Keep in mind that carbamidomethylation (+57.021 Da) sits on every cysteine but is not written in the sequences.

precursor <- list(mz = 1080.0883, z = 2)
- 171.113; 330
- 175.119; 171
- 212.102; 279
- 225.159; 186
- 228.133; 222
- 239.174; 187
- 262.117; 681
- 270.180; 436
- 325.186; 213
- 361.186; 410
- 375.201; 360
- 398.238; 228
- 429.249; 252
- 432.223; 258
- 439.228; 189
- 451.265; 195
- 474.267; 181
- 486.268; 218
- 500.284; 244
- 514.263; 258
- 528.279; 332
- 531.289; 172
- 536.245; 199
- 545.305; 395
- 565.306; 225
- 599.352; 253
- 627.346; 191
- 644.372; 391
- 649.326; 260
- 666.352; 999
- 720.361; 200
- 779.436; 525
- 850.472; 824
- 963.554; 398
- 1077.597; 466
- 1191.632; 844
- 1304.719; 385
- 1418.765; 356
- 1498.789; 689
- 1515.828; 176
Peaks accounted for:
175.119	y1
451.265	y3
565.306	y4
666.352	y5
779.436	y6
850.472	y7
963.554	y8
1077.597	y9
1191.632	y10
1304.719	y11
1418.765	y12
1515.828	y13
171.113	b2
270.180	b3
531.289	b5
644.372	b6
649.326	y5-NH3
1498.789	y13-NH3
514.263	b5-NH3
627.346	b6-NH3
212.102	int. PN
228.133	int. NL
262.117	int. FN
325.186	int. NLP
361.186	int. VFN
375.201	int. FNL
432.223	int. AVFN
439.228	int. NLPN
474.267	int. VFNL
Best hit: VAVFNLPNLNNLAITNYIR
Posterior probability: 50%
Alternative assignments: VAVFNLPNLNNLAITNYLR (confidence 50%)
I/L variants: identical fragment masses.

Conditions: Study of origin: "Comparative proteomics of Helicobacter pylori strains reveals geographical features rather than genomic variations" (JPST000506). Recorded for this sample: organism: Helicobacter pylori. Enzyme: trypsin.